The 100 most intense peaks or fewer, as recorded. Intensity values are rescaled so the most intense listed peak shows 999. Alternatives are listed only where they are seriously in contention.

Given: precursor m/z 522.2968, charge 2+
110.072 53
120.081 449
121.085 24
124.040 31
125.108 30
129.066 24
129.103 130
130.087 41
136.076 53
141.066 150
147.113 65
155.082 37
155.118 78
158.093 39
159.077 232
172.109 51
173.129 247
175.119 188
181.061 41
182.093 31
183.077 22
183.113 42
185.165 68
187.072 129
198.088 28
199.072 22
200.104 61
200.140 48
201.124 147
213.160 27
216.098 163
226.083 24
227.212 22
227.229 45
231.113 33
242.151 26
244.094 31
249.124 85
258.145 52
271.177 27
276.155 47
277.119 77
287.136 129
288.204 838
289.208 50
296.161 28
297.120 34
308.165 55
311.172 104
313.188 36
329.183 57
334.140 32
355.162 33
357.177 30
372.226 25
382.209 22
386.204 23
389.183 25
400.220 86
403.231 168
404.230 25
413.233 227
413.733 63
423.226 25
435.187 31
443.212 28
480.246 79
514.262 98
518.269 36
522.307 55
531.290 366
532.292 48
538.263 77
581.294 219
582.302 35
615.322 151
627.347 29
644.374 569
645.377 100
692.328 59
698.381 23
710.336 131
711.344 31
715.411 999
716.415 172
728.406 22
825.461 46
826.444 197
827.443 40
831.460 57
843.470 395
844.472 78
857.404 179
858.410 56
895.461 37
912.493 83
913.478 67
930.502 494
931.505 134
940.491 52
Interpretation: LSQALQDLR (prob. 99%)
Formula: C44H78N14O15 | Monoisotopic mass: 1042.5771 Da | Intensity explained: 65% | Bonds covered: 8 of 8 | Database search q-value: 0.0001 | Source protein: Lamin-B2 (lmnb2, B3DFN3) | Location: 236-244 | Taxon: Danio rerio | Order taken from the database: none
Marked peaks: {"158.093": "y1-NH3", "172.109": "internal QA-CO", "173.129": "a2", "175.119": "y1", "183.113": "b2-H2O", "198.088": "internal SQ-H2O", "200.104": "internal QA", "201.124": "b2", "216.098": "internal SQ", "242.151": "internal LQ", "244.094": "internal QD", "271.177": "y2-NH3", "287.136": "internal SQA", "288.204": "y2", "289.208": "y2 13C", "311.172": "b3-H2O", "313.188": "internal QAL", "329.183": "b3", "357.177": "internal LQD", "372.226": "a4", "382.209": "b4-H2O", "386.204": "y3-NH3", "400.220": "b4", "403.231": "y3", "404.230": "y3 13C", "413.233": "y7-H2O 2+", "413.733": "y7-H2O 2+ 13C", "514.262": "y4-NH3", "531.290": "y4", "532.292": "y4 13C", "627.347": "y5-NH3", "644.374": "y5", "645.377": "y5 13C", "698.381": "y6-NH3", "715.411": "y6", "716.415": "y6 13C", "825.461": "y7-H2O", "826.444": "y7-NH3", "827.443": "y7-NH3 13C", "843.470": "y7", "844.472": "y7 13C", "912.493": "y8-H2O", "913.478": "y8-NH3", "930.502": "y8", "931.505": "y8 13C"}

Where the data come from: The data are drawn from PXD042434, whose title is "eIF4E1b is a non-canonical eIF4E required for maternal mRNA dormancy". The sample was obtained from Danio rerio. The sample was digested using trypsin. Method used for fragmentation: HCD.